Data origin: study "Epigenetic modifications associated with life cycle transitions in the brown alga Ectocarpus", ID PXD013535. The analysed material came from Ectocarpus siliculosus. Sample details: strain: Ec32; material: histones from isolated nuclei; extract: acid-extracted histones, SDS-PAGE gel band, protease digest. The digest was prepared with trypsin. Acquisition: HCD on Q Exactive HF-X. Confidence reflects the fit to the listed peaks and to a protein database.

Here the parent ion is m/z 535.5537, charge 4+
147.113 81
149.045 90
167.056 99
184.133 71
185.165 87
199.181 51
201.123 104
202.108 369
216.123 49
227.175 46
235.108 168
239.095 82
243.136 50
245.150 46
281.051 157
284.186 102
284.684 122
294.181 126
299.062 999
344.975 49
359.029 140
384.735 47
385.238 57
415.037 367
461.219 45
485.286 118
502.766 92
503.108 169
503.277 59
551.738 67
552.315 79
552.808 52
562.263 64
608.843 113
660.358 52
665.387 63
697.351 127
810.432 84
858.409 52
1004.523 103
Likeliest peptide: DLKPENLLLVSEKDDALVK
Estimated confidence: strong, 90%
Runners-up: n/a
Theoretical neutral mass: 2138.1835 Da
Precursor error: +1.0 ppm
Bonds covered: 6 of 18
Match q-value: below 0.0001
Source protein: N/a (CDPK:5, D8LE50)
Protein positions: 452-470
Protein's organism: Ectocarpus siliculosus
Precursor neutral mass: 2138.186 Da
Residues the ladder does not order: D1-N6, L9-V10, S11-K13, D14-V18
Marked peaks:
147.113 81 y_1
149.045 90 n/a
167.056 99 n/a
184.133 71 n/a
185.165 87 n/a
199.181 51 n/a
201.123 104 a_2
202.108 369 n/a
216.123 49 n/a
227.175 46 n/a
235.108 168 n/a
239.095 82 n/a
243.136 50 n/a
245.150 46 n/a
281.051 157 n/a
284.186 102 n/a
284.684 122 n/a
294.181 126 n/a
299.062 999 n/a
344.975 49 n/a
359.029 140 n/a
384.735 47 n/a
385.238 57 n/a
415.037 367 n/a
461.219 45 n/a
485.286 118 n/a
502.766 92 y_9(2+)
503.108 169 n/a
503.277 59 n/a
551.738 67 n/a
552.315 79 n/a
552.808 52 n/a
562.263 64 n/a
608.843 113 y_11(2+)
660.358 52 y_6
665.387 63 y_12(2+)
697.351 127 b_6
810.432 84 b_7
858.409 52 n/a
1004.523 103 y_9